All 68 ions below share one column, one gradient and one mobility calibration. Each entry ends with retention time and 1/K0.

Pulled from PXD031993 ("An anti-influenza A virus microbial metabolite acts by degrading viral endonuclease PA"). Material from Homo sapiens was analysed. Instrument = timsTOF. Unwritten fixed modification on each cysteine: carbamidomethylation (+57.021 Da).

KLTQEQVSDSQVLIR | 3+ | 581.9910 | 30.2 min | 0.883
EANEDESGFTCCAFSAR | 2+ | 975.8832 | 37.1 min | 1.133
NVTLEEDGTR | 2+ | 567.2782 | 15.0 min | 0.876
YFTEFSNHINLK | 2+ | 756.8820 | 44.4 min | 1.062
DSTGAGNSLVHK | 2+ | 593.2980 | 9.0 min | 0.937
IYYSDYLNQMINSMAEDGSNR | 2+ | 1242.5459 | 63.7 min | 1.302
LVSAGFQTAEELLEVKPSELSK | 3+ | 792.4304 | 74.3 min | 1.042
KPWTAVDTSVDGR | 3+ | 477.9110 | 24.9 min | 0.792
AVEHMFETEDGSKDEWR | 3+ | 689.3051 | 29.5 min | 0.940
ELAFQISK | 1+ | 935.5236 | 39.5 min | 1.183
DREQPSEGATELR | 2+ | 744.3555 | 11.2 min | 1.006
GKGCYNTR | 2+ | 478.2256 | 3.0 min | 0.806
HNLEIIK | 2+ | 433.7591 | 18.3 min | 0.860
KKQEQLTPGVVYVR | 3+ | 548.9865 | 23.9 min | 0.860
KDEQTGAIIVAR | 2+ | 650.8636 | 18.6 min | 0.950
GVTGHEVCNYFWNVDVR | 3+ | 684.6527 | 55.6 min | 0.882
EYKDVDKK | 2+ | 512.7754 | 4.3 min | 0.844
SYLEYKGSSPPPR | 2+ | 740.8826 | 17.7 min | 1.052
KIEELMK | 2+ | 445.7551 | 14.8 min | 0.810
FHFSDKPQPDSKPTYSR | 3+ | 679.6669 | 16.3 min | 0.880
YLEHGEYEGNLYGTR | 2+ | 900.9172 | 26.9 min | 1.102
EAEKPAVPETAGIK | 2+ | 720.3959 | 19.4 min | 1.004
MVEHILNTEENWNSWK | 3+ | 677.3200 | 51.6 min | 0.875
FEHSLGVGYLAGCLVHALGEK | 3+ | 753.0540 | 76.5 min | 1.074
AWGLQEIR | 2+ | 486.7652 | 44.5 min | 0.844
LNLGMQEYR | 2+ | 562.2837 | 35.9 min | 0.892
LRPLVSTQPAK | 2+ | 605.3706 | 17.7 min | 0.942
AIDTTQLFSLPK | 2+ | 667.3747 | 65.6 min | 1.006
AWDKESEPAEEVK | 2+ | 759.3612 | 15.7 min | 1.028
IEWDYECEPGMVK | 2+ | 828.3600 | 49.9 min | 1.082
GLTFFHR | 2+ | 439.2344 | 33.4 min | 0.813
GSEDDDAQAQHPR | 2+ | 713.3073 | 6.9 min | 0.981
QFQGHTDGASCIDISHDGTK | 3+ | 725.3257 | 18.2 min | 0.965
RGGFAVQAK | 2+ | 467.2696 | 9.2 min | 0.835
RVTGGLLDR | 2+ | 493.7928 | 16.0 min | 0.867
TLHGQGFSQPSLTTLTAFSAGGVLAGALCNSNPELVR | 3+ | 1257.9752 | 83.4 min | 1.181
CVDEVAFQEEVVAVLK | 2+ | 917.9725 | 79.7 min | 1.144
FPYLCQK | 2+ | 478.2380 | 34.8 min | 0.840
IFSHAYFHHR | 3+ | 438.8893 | 10.8 min | 0.769
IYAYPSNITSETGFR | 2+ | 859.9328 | 50.0 min | 1.092
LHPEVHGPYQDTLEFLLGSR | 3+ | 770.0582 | 69.6 min | 0.942
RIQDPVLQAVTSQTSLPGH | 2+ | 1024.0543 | 52.9 min | 1.210
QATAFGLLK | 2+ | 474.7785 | 46.1 min | 0.830
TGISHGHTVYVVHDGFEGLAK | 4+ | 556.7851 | 31.4 min | 0.917
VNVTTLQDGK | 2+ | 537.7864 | 19.5 min | 0.875
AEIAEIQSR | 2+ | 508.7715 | 18.5 min | 0.862
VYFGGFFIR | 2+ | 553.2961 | 73.8 min | 0.896
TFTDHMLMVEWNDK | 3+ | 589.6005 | 58.8 min | 0.825
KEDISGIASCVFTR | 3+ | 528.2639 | 47.9 min | 0.787
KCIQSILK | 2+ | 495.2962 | 18.3 min | 0.860
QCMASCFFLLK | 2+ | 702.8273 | 68.6 min | 0.993
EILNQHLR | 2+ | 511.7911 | 16.1 min | 0.871
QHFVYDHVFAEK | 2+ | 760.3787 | 29.6 min | 1.038
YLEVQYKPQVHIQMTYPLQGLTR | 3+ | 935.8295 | 63.7 min | 1.045
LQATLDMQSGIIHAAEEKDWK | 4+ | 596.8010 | 54.7 min | 0.880
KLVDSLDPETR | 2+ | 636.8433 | 25.3 min | 0.938
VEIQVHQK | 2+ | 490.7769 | 9.4 min | 0.860
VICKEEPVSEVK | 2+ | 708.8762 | 13.1 min | 1.032
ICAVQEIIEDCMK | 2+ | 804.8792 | 64.9 min | 1.060
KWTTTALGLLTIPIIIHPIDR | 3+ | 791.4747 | 84.4 min | 1.087
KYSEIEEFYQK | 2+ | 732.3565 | 32.0 min | 1.017
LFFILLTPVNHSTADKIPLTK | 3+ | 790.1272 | 75.9 min | 0.988
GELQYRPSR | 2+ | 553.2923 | 10.4 min | 0.886
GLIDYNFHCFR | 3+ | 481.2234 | 51.4 min | 0.805
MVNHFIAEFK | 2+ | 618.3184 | 39.4 min | 0.961
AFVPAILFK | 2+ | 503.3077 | 72.8 min | 0.841
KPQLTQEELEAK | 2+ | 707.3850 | 16.4 min | 1.027
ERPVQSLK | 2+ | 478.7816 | 7.6 min | 0.842